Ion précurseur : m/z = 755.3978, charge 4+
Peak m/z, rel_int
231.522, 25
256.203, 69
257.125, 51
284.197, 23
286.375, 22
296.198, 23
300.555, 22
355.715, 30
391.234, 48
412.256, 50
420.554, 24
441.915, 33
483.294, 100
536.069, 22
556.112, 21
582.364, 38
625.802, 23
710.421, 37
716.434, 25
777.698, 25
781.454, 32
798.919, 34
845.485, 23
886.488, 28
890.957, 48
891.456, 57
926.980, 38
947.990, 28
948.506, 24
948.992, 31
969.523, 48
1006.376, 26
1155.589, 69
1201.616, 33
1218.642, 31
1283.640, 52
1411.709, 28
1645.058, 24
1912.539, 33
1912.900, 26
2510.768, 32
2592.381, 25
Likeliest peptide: [Carbamidomethyl]-ILQAVQAAEDAAGQALQQADHTWATVVR
Chance of being right: 40%
Could also be: something unlisted, probability 60%
Peak annotations: 969.523 = y(8) | 1155.589 = y(10) | 1283.640 = y(11) | 1411.709 = y(12) | 890.957 = y(16)(2+) | 284.197 = b(2) | 412.256 = b(3) | 483.294 = b(4) | 582.364 = b(5) | 710.421 = b(6) | 781.454 = b(7) | 256.203 = a(2) | 257.125 = internal-QQ | 891.456 = y(16)(2+) isotope

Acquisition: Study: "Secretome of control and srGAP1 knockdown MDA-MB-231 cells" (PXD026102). Sample: Homo sapiens. Conditions of this sample: strain: MDA-MB-231; material: conditioned medium (secretome); health: breast cancer; time: 48 h conditioning. Enzymatic digestion was performed using trypsin. Source instrument: Q Exactive HF.